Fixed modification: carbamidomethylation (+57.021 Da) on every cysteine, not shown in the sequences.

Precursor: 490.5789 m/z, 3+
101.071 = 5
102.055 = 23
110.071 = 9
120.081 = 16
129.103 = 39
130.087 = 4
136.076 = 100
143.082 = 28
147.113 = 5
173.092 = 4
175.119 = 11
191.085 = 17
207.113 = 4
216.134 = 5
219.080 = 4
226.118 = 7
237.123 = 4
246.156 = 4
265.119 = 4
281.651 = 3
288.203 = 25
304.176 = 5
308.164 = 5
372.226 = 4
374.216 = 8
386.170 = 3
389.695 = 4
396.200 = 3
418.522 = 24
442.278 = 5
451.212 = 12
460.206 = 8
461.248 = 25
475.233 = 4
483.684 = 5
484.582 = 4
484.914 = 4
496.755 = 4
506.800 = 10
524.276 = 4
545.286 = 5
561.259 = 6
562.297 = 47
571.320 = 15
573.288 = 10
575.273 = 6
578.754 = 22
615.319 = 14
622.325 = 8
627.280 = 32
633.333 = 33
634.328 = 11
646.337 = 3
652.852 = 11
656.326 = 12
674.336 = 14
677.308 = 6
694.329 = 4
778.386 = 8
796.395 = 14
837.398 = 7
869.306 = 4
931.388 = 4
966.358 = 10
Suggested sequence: SKEDITYATSQAR, 99%
Mods: none; Formula: C61H100N18O24; Calculated monoisotopic mass: 1468.7158 Da; Share of listed intensity explained: 49%; Observed mass: 1468.715 Da; Order not fixed by the main ion series: S1-K2
Fragment ions: imm Y = 136.076, y5 = 562.297, y6 = 633.333, y4 = 461.248, imm E = 102.055, y6-H2O = 615.319, b6 = 674.336, y7 = 796.395, b6-H2O = 656.326, y1 = 175.119, b5 = 573.288, y7-H2O = 778.386, y3 = 374.216, b4 = 460.206, b7 = 837.398, imm Q = 101.071, b2 = 216.134, y6-H2O^2+ = 308.164, y2 = 246.156, internal TY-CO = 237.123, y7-H2O^2+ = 389.695, b3^2+ = 173.092, internal TY = 265.119, y5^2+ = 281.651, a6 = 646.337

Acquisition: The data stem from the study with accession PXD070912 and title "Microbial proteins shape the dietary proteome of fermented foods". Conditions of this sample: material: tempeh; extract: SDS lysate, S-Trap tryptic peptides. Proteins were cut into peptides with trypsin. The peptide ions were fragmented by HCD; the mass spectrometer was Orbitrap Exploris 480.